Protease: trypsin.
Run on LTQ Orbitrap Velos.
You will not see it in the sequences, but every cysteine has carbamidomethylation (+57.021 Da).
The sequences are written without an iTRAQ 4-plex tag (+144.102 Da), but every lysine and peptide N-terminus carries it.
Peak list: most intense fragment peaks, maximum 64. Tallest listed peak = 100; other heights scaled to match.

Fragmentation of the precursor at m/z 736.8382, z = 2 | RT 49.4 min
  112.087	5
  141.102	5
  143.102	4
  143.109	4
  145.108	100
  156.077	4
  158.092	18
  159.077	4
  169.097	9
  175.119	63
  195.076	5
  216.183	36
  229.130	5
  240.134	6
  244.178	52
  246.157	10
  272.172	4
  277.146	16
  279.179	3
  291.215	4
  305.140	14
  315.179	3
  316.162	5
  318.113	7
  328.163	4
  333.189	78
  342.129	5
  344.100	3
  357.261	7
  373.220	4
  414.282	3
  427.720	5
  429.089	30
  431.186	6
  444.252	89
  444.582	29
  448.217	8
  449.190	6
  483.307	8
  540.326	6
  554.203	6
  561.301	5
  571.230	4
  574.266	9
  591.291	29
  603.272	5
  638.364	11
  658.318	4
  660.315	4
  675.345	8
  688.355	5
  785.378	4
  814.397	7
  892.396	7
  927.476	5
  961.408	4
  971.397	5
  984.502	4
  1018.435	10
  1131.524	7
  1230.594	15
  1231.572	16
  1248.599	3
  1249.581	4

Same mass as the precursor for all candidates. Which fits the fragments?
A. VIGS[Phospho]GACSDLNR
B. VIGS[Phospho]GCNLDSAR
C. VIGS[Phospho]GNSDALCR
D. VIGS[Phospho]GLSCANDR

Select B (VIGS[Phospho]GCNLDSAR). The matched b and y ions number 5 for A, 10 for B, 6 for C and 5 for D.

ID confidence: confident, 99%
Marked peaks: 112.09: immonium R-NH3, 145.11: tag ion, 158.09: y1-NH3, 159.08: int SA, 175.12: y1, 216.18: a1, 229.13: y2-NH3, 244.18: b1, 246.16: y2, 315.18: y3-H2O, 316.16: y3-NH3, 333.19: y3, 357.26: b2, 414.28: b3, 431.19: y4-NH3, 448.22: y4, 483.31: b4-H3PO4, 540.33: b5-H3PO4, 561.30: y5, 658.32: y6-NH3, 675.35: y6, 814.40: b7-H3PO4, 892.40: y8, 927.48: b8-H3PO4, 961.41: y9-H3PO4, 1018.44: y10-H3PO4, 1131.52: y11-H3PO4